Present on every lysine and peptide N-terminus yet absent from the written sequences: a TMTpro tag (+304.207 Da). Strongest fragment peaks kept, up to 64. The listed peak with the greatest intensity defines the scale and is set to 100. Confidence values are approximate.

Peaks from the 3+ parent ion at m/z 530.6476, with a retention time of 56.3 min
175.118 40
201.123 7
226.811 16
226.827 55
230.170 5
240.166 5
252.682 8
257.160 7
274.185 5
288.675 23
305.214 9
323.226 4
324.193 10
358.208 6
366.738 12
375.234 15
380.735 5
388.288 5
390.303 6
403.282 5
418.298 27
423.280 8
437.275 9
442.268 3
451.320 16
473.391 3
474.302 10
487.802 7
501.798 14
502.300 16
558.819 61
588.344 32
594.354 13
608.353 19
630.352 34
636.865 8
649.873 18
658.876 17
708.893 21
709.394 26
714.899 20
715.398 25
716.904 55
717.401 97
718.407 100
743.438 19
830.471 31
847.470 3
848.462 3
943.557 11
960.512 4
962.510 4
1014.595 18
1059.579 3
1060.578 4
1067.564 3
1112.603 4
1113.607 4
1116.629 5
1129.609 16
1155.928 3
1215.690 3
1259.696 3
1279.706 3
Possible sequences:
#1 RDALLENVTVR | confident
Modified residues: only the fixed ones | Formula: C62[13C]7H121N19[15N]2O21 | Error: -0.7 ppm | Backbone bonds with an ion: 10 of 10 | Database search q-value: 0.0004 | Observed mass: 1588.921 Da
Peak identities: 558.819 = b7 2+ | 175.118 = y1 | 630.352 = b3-NH3 | 588.344 = y5 | 830.471 = y7 | 288.675 = b2 2+ | 743.438 = b4-NH3 | 608.353 = b8 2+ | 1014.595 = y9 | 649.873 = b9-H2O 2+ | 658.876 = b9 2+ | 1129.609 = y10 | 502.300 = b6 2+ M+1 | 375.234 = y3 | 501.798 = b6 2+ | 943.557 = y8 | 474.302 = y4 | 324.193 = b3 2+ | 437.275 = b5 2+ | 305.214 = cleaved tag | 257.160 = y2-NH3 | 201.123 = internal-VT | 358.208 = y3-NH3 | 380.735 = b4 2+ | 1116.629 = b7 | 274.185 = y2 | 1113.607 = y10-NH3 M+1 | 1112.603 = y10-NH3 | 1215.690 = b8

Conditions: Enzymatic digestion was performed using trypsin. MS/MS acquired on Orbitrap Fusion Lumos.